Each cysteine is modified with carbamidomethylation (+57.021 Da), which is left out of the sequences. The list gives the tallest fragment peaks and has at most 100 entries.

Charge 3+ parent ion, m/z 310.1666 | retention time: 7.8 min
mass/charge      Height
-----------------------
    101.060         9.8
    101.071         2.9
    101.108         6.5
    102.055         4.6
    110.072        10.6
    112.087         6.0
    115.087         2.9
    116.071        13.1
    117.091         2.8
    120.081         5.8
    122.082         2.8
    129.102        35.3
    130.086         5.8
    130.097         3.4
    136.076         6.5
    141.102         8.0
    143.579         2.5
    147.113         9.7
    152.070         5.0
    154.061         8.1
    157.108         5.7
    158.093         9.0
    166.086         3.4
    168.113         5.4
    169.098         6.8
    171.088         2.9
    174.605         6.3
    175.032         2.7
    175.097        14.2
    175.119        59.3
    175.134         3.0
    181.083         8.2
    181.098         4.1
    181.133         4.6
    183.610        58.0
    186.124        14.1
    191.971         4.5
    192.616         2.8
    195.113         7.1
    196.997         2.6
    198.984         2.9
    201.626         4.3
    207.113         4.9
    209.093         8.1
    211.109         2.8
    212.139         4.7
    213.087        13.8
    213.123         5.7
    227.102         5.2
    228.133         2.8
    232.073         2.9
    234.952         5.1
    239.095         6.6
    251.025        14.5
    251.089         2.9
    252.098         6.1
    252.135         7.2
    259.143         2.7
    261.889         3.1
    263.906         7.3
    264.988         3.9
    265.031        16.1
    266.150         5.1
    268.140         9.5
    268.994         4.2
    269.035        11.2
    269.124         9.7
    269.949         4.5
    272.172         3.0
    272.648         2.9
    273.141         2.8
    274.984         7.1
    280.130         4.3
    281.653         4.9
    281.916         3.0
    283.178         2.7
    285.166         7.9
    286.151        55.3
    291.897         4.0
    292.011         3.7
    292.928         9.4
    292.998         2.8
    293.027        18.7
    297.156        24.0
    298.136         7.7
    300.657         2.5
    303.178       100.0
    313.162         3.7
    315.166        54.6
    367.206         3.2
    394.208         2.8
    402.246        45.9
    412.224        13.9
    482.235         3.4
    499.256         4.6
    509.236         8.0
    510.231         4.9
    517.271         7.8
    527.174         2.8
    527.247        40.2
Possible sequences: {"KGEPDVQR": 0.99}
Modifications: none
Explained intensity: 52%
Bonds covered: 6 of 7
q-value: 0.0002
Peak annotations: imm. Q 101.071, a1 101.108, imm. E 102.055, imm. R-17 112.087, y2-17^2+ 143.579, y1-18 157.108, y1-17 158.093, b2-18 168.113, b2-17 169.098, y1 175.119, b2 186.124, y3^2+ 201.626, internal EP-18 209.093, internal PD 213.087, internal EP 227.102, internal VQ 228.133, y4^2+ 259.143, y2-18 285.166, y2-17 286.151, b3-18 297.156, b3-17 298.136, y2 303.178, b3 315.166, b4-18 394.208, y3 402.246, b4 412.224, b5-18 509.236, y4 517.271, b5 527.247

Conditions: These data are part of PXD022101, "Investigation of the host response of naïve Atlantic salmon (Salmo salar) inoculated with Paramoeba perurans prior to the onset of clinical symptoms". Sample: Salmo salar. Experimental condition: material: blood serum. Proteolysis was carried out with trypsin. How were the spectra acquired? On Q Exactive, using HCD.